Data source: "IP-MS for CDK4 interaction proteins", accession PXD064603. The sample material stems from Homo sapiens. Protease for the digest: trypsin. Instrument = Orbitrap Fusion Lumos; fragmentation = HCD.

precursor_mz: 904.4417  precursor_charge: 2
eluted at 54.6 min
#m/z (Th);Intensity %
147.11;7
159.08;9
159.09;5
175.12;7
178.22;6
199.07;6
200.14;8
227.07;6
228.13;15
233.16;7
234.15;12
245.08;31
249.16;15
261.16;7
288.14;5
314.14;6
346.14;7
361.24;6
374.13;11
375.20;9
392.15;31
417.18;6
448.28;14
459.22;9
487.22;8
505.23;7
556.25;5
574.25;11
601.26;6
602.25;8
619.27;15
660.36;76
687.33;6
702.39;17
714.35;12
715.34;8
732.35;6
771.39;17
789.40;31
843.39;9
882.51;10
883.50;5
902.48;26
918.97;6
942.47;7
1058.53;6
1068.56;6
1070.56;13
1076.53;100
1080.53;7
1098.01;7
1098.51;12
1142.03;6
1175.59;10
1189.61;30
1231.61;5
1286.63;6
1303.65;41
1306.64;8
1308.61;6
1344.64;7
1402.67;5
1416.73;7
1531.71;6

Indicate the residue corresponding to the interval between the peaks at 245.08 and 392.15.
Measured gap 147.07 versus residue mass 147.07: a match to phenylalanine (F).

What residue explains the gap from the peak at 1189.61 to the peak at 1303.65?
The step is 114.04; asparagine (N) has residue mass 114.04 and matches it.

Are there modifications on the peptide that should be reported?
Yes, it carries propionamide on C7.

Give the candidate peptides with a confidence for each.
EDFLNIC(pam)IEPDTISK, probability 90%

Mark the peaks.
m/z 147.11: y1
m/z 200.14: internal LN-CO
m/z 227.07: b2-H2O
m/z 228.13: internal LN
m/z 233.16: internal FL-CO
m/z 234.15: y2
m/z 245.08: b2
m/z 261.16: internal FL
m/z 288.14: internal IC(pam)
m/z 314.14: internal PDT
m/z 374.13: b3-H2O
m/z 375.20: internal FLN
m/z 392.15: b3
m/z 417.18: internal C(pam)IE
m/z 448.28: y4
m/z 487.22: b4-H2O
m/z 505.23: b4
m/z 601.26: b5-H2O
m/z 602.25: b5-NH3
m/z 619.27: b5
m/z 660.36: y6
m/z 714.35: b6-H2O
m/z 732.35: b6
m/z 771.39: y7-H2O
m/z 789.40: y7
m/z 902.48: y8
m/z 1058.53: y9-H2O
m/z 1076.53: y9
m/z 1189.61: y10
m/z 1286.63: y11-NH3
m/z 1303.65: y11